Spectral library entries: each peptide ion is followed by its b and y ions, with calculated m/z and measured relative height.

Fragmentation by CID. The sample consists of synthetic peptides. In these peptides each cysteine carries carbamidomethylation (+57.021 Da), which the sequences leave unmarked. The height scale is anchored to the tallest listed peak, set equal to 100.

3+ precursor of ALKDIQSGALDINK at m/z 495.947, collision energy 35
157.1153	10	b3^2
185.1284	15	b2
261.1557	5	y2
301.6790	15	y5^2
313.2234	20	b3
335.2001	65	b6^2
337.1976	5	y6^2
365.7083	10	y7^2
374.2398	20	y3
378.7162	30	b7^2
407.2269	25	b8^2
409.2243	50	y8^2
428.2504	15	b4
442.7455	75	b9^2
473.2536	5	y9^2
489.2667	60	y4
541.3344	15	b5
556.8010	25	b11^2
602.3508	100	y5
613.3430	10	b12^2
651.3566	95	y12^2
669.3930	35	b6
670.3644	35	b13^2
673.3879	35	y6
730.4094	45	y7
756.4250	15	b7
813.4465	5	b8
817.4414	75	y8
884.4836	20	b9

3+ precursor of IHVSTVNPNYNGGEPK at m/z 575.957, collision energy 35
244.1656	5	y2
251.1503	2	b2
350.2187	2	b3
376.2085	7	b7^2
382.6823	1	y7^2
424.7349	2	b8^2
481.7563	4	b9^2
487.2511	6	y5
488.2302	100	y9^2
538.2984	2	b5
545.2516	23	y10^2
563.2880	17	b10^2
601.2940	12	y6
620.3094	4	b11^2
637.3668	13	b6
648.8202	1	b12^2
677.3309	1	b13^2
738.3599	2	y14^2
741.8522	14	b14^2
751.4097	48	b7
764.3574	13	y7
878.4003	2	y8
962.5054	1	b9
975.4531	9	y9

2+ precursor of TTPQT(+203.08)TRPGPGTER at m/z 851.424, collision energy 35
649.3228	4	b11^2
713.3577	8	y7
732.3410	2	b5
750.3761	100	y12^2
833.3887	2	b6
989.4898	2	b7
1499.7449	2	y12
1527.7285	3	b13

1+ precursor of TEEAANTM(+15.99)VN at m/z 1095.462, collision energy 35
360.1401	2	b3
379.1646	4	y3
431.1772	2	b4
480.2122	11	y4
502.2144	4	b5
594.2552	14	y5
616.2573	18	b6
665.2923	23	y6
717.3050	14	b7
736.3294	14	y7
864.3404	32	b8
865.3720	19	y8
963.4088	100	b9

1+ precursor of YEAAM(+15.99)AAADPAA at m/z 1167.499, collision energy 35
582.2228	3	b5
586.2831	2	y7
653.2599	6	b6
724.2971	14	b7
733.3185	2	y8
795.3342	15	b8
804.3557	1	y9
910.3611	100	b9
1007.4139	2	b10
1078.4509	18	b11

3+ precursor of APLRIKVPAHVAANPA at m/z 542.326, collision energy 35
187.1077	16	y2
389.7685	3	b7^2
473.8135	1	b9^2
591.8771	2	b11^2
627.3957	3	b12^2
662.9142	5	b13^2
672.3989	2	y13^2
719.9357	100	b14^2
778.5298	2	b7

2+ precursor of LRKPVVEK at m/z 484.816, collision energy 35
147.1128	15	y1
270.1924	12	b2
276.1554	29	y2
286.1761	5	y5^2
347.2421	20	b6^2
350.2236	8	y6^2
375.2238	23	y3
398.2874	27	b3
411.7634	33	b7^2
428.2742	15	y7^2
474.2922	73	y4
495.3402	6	b4
571.3450	18	y5
594.4086	42	b5
693.4770	92	b6
699.4399	24	y6
822.5196	100	b7

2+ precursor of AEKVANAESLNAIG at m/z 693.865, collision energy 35
329.1819	5	b3
374.2034	4	y4
428.2504	6	b4
487.2875	2	y5
499.2875	24	b5
507.2667	2	b10^2
564.2882	6	b11^2
574.3195	9	y6
593.8250	3	y12^2
599.8068	53	b12^2
613.3304	13	b6
656.3488	100	b13^2
658.3463	2	y13^2
684.3675	19	b7
703.3621	3	y7
774.3992	5	y8
813.4101	28	b8
888.4421	9	y9
900.4421	4	b9
959.4792	5	y10
1013.5262	14	b10
1058.5476	5	y11
1127.5691	6	b11
1198.6062	17	b12

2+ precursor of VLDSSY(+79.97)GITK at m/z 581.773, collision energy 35
213.1598	19	b2
248.1605	3	y2
328.1867	12	b3
415.2187	4	b4
418.2660	5	y4
475.6970	5	y8^2
502.2508	2	b5
532.2390	15	y9^2
661.2957	9	y5
745.2804	1	b6
748.3277	12	y6
835.3597	29	y7
915.3859	4	b8
950.3867	100	y8
1016.4336	4	b9
1063.4707	3	y9

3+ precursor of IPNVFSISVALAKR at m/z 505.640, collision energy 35
211.1441	5	b2
279.6897	2	y5^2
372.7400	5	y7^2
374.2510	7	y3
424.2554	5	b4
472.7980	7	y9^2
487.3351	11	y4
546.3322	23	y10^2
558.3722	9	y5
595.8664	16	y11^2
652.8879	64	y12^2
657.4406	2	y6
658.3559	5	b6
701.4142	100	y13^2
744.4727	5	y7

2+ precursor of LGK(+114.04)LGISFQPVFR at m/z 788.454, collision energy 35
322.1874	6	y2
413.2507	33	b3
421.2558	2	y3
518.3085	79	y4
526.3348	54	b4
578.3297	1	b10^2
582.3322	4	y10^2
583.3562	15	b5
646.3671	24	y5
696.4403	63	b6
703.4012	24	y11^2
731.9119	17	y12^2
793.4355	14	y6
880.4676	100	y7
930.5407	14	b8
993.5516	18	y8
1050.5731	92	y9
1058.5994	47	b9
1163.6571	41	y10
1254.7205	5	b11
1401.7889	6	b12

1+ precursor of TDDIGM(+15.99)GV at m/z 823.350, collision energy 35
322.1431	19	y3
332.1089	7	b3
379.1646	57	y4
445.1929	4	b4
492.2487	27	y5
502.2144	8	b5
607.2756	38	y6
649.2498	100	b6
706.2712	43	b7
722.3026	4	y7

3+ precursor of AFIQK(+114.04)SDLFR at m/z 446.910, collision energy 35
175.1190	1	y1
218.1394	1	y3^2
219.1128	23	b2
275.6528	2	y4^2
319.1689	3	y5^2
322.1874	11	y2
332.1969	11	b3
351.7003	7	b5^2
395.2163	5	b6^2
435.2714	24	y3
440.2378	29	y6^2
460.2554	5	b4
504.2671	20	y7^2
509.2718	6	b8^2
550.2984	16	y4
560.8091	100	y8^2
582.8060	1	b9^2
634.3433	10	y9^2
637.3304	9	y5
702.3933	2	b5